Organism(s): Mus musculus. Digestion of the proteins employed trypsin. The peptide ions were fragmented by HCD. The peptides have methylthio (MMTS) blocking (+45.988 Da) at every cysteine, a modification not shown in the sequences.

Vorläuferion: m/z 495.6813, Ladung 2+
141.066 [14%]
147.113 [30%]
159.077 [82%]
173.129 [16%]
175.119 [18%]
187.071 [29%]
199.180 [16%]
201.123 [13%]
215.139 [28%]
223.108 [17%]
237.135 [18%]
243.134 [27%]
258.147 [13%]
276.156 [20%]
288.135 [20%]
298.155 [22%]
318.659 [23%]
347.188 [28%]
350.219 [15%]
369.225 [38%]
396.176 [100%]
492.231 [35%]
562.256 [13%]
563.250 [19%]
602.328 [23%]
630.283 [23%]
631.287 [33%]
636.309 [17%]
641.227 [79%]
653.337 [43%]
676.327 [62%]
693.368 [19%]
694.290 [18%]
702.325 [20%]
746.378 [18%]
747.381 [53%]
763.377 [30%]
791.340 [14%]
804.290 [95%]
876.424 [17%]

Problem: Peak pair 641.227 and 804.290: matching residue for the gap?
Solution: Between the peaks lies a gap of 163.063, matching tyrosine (Y), for which the residue mass is 163.063.

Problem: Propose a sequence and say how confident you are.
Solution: DAYCSEEK
Match confidence: secure, 99%

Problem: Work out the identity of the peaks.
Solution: y6 = 804.29 | a2 = 159.08 | y5 = 641.23 | y4 = 492.23 | y1 = 147.11 | b2 = 187.07 | y2 = 276.16 | y2-H2O = 258.15

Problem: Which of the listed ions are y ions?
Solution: y1, y2, y4, y5 and y6.

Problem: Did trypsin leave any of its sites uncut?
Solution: No site was missed.

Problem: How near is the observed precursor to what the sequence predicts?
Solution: With a calculated m/z of 495.6808, the error comes to +1.0 ppm.